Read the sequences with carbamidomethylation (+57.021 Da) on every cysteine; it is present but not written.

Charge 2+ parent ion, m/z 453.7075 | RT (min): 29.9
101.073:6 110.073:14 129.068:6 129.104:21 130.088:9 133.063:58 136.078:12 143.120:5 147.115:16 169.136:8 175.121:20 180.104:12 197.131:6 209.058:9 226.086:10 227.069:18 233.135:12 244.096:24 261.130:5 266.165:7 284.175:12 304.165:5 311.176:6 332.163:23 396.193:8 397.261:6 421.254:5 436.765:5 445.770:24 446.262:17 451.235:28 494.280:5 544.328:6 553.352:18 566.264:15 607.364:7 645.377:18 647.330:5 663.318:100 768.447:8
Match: DQPDFER
Probability correct: 0.99
Precursor mass error: +13.8 ppm; Bonds covered: 6 of 6; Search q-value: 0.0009
Annotation: immonium Q at 101.073 | y1 at 175.121 | b2-H2O at 226.086 | b2-NH3 at 227.069 | b2 at 244.096 | y2 at 304.165 | y5(2+) at 332.163 | y6(2+) at 396.193 | y3 at 451.235 | y4 at 566.264 | y5 at 663.318

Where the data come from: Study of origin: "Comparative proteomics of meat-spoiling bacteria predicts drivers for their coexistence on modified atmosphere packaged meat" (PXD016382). Experimental condition: material: bacterial cells; medium: meat simulation medium; time: exponential growth phase. Digestion was done with trypsin. Spectra from Q Exactive HF-X, fragmentation method HCD.